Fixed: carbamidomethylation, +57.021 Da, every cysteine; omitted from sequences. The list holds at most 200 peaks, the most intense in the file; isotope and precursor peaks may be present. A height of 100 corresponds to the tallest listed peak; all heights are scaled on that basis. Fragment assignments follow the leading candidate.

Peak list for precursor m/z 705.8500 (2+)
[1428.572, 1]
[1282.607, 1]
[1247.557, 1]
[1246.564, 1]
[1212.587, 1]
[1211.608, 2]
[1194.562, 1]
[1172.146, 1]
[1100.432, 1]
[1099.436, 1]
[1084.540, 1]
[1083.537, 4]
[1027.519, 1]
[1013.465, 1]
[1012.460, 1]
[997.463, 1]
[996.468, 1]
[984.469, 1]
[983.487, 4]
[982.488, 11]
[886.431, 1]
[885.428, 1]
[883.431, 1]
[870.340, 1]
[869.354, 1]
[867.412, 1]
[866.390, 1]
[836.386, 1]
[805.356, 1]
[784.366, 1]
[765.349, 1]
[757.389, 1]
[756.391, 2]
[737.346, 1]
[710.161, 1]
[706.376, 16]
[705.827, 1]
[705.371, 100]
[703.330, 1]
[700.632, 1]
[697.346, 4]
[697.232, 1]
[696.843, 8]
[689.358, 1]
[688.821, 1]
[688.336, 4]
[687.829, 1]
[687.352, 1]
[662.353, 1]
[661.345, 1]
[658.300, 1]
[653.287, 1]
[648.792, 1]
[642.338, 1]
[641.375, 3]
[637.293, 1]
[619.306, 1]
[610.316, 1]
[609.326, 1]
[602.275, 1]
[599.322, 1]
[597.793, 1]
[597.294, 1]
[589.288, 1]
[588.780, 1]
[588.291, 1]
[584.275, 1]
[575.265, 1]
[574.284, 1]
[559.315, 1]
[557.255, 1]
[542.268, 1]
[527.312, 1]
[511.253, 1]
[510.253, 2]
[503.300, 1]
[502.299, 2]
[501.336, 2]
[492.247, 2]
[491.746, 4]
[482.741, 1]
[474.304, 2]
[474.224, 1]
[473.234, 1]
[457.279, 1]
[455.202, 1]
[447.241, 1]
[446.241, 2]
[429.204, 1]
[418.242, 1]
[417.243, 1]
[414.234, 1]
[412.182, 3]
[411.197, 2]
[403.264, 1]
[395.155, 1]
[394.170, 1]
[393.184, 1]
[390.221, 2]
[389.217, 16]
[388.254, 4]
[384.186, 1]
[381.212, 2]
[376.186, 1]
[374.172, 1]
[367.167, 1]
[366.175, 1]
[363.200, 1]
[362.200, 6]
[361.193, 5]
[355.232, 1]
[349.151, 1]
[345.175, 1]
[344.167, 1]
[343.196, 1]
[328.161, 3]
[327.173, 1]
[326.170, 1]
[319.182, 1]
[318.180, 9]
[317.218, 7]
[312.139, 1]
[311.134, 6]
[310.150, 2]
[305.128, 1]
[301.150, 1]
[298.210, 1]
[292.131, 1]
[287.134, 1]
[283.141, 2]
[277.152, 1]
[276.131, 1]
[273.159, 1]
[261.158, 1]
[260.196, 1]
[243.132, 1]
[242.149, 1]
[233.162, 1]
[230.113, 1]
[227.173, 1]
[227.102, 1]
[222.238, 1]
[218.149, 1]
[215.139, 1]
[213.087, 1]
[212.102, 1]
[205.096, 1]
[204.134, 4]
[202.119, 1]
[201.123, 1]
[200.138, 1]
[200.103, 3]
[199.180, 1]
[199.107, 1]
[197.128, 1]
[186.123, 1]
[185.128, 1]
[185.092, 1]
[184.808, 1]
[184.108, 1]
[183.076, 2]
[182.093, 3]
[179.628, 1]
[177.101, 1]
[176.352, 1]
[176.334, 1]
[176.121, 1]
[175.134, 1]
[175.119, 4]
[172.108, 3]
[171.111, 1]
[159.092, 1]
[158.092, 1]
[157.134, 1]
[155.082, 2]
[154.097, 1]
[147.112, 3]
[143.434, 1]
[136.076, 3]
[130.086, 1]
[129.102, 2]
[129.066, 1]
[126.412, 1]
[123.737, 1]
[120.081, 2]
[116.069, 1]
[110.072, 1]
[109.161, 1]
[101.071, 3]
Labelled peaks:
| m/z | ion |
|---|---|
| 147.11 | y1+ |
| 218.15 | y2+ |
| 381.21 | y3+ |
| 510.25 | y4+ |
| 609.33 | y5+ |
| 756.39 | y6+ |
| 885.43 | y7+ |
| 982.49 | y8+ |
| 491.75 | y8++ |
| 1083.54 | y9+ |
| 542.27 | y9++ |
| 1211.61 | y10+ |
| 200.10 | b2+ |
| 328.16 | b3+ |
| 429.20 | b4+ |
| 129.10 | y1-H2O+ |
| 130.09 | y1-NH3+ |
| 200.14 | y2-H2O+ |
| 201.12 | y2-NH3+ |
| 363.20 | y3-H2O+ |
| 492.25 | y4-H2O+ |
| 867.41 | y7-H2O+ |
| 482.74 | y8-H2O++ |
| 1194.56 | y10-NH3+ |
| 597.29 | y10-H2O++ |
| 182.09 | b2-H2O+ |
| 183.08 | b2-NH3+ |
| 310.15 | b3-H2O+ |
| 311.13 | b3-NH3+ |
| 411.20 | b4-H2O+ |
| 412.18 | b4-NH3+ |
| 637.29 | b6-H2O+ |
| 784.37 | b7-H2O+ |
| 883.43 | b8-H2O+ |
| 1012.46 | b9-H2O+ |
| 1246.56 | b11-H2O+ |
| 101.07 | a1+ |
| 172.11 | a2+ |
| 696.84 | precursor-H2O++ |
| 171.11 | int TP-CO |
| 199.11 | int TP |
| 202.12 | int QT-CO |
| 212.10 | int QT-H2O |
| 227.10 | int PE |
| 230.11 | int QT |
| 283.14 | int AQT-H2O |
| 301.15 | int AQT |
| 374.17 | int PEF |
| 376.19 | int EFV |
| 765.35 | int PEFVEY |
| 120.08 | imm(F) |
| 136.08 | imm(Y) |
| 312.14 | b3-NH3+ 13C |
| 511.25 | y4+ 13C |
| 597.79 | y10-H2O++ 13C |
| 697.35 | precursor-H2O++ 13C |
| 757.39 | y6+ 13C |
| 886.43 | y7+ 13C |
| 983.49 | y8+ 13C |
| 1013.47 | b9-H2O+ 13C |
| 1084.54 | y9+ 13C |
| 1247.56 | b11-H2O+ 13C |
Peptide call: QAQTPEFVEYAK, 0.99
Modified residues: none; Formula: C64H95N15O21; Calculated mass: 1409.6827 Da; Precursor mass error: +1.9 ppm; Share of listed intensity explained: 30%; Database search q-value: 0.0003; Protein: Serine hydroxymethyltransferase (PSYICH_LOCUS1901, A0A9P0CFD9); Location: 337-348; Species: Psylliodes chrysocephalus; Measured neutral mass: 1409.685 Da; Order not fixed by the main ion series: Q1-A2

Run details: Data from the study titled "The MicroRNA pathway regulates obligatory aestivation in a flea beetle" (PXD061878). This one is from Psylliodes chrysocephalus. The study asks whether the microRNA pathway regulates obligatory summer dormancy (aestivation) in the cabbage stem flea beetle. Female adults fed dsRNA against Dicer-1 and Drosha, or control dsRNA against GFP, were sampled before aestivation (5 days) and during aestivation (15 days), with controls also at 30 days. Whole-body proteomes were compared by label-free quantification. Conditions of this sample: material: whole body, adult females (pool of 4). Peptides were generated by digestion with trypsin. Note that the data were acquired on Q Exactive with HCD fragmentation.